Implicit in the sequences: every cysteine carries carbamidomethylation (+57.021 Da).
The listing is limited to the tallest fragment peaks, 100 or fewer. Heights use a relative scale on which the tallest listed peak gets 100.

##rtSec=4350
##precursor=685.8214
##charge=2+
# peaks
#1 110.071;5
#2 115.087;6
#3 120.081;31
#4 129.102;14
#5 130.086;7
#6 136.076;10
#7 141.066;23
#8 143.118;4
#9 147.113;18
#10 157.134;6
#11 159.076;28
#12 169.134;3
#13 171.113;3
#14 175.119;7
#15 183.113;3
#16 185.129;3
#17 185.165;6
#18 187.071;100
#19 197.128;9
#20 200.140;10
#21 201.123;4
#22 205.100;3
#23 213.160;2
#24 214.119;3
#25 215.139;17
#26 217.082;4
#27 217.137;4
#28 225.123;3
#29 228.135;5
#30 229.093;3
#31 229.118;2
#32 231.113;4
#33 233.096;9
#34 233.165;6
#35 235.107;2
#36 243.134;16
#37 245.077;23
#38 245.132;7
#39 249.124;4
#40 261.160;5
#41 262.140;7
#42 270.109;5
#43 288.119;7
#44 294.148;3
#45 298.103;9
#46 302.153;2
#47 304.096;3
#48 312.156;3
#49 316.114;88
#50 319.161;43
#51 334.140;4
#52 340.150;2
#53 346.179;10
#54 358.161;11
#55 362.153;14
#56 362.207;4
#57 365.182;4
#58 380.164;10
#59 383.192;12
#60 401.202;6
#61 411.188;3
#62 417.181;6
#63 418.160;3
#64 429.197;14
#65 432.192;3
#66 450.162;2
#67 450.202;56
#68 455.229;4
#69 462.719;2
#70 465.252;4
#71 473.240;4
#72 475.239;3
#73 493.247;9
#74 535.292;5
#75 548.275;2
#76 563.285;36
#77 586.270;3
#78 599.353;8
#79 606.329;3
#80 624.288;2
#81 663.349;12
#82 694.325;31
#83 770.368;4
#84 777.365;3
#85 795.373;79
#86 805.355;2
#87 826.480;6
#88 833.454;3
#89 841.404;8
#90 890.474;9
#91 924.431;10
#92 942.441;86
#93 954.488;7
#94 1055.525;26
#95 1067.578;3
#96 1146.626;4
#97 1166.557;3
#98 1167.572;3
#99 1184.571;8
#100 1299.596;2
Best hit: ADELFTMLMGDK
Assignment confidence: confident
Molecular formula: C59H95N13O20S2 | Monoisotopic mass: 1369.6258 Da | Intensity explained: 78% | Protein: DNA gyrase subunit B (gyrB, A0A857DEN0) | Residues whose order the peaks leave open: none
Labelled peaks: 120.081 imm F, 129.102 y1-H2O, 130.086 y1-NH3, 147.113 y1, 159.076 a2, 187.071 b2, 205.100 internal-TM-CO, 215.139 internal-EL-CO, 217.082 internal-DE-CO, 217.137 internal-ML-CO, 225.123 internal-EL-H2O, 231.113 internal-FT-H2O, 233.096 internal-TM, 233.165 internal-LF-CO, 243.134 internal-EL, 245.077 internal-DE, 245.132 internal-ML, 249.124 internal-FT, 261.160 internal-LF, 262.140 y2, 288.119 a3, 298.103 b3-H2O, 302.153 internal-LMG, 304.096 internal-MGD, 316.114 b3, 319.161 y3, 340.150 internal-DEL-H2O, 346.179 internal-TML, 358.161 internal-DEL, 362.153 internal-FTM-H2O, 362.207 internal-LFT, 380.164 internal-FTM, 401.202 a4, 411.188 b4-H2O, 417.181 internal-LMGD, 429.197 b4, 432.192 y4-H2O, 450.202 y4, 462.719 y8-H2O^2+, 493.247 internal-LFTM, 563.285 y5, 694.325 y6, 777.365 y7-H2O, 795.373 y7, 924.431 y8-H2O, 942.441 y8, 1055.525 y9, 1166.557 y10-H2O, 1184.571 y10, 1299.596 y11
Probable co-eluting peptide: ALGGEQVDAILVGGIGAGALM(+15.99)K (3+, m/z 686.04): 185.129 b2, 294.148 y2, 535.292 y5, 606.329 y6, 663.349 y7, 770.368 b8, 833.454 y9, 841.404 b9, 890.474 y10, 954.488 b10, 1067.578 b11

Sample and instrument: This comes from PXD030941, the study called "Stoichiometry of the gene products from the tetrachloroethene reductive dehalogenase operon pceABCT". The sample analysed here came from Dehalobacter restrictus. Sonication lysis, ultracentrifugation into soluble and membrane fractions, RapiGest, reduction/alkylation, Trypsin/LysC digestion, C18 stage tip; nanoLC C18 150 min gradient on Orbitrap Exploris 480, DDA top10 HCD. Digestion was done with trypsin. The measurements used Orbitrap Exploris 480 as the mass spectrometer and HCD for fragmentation.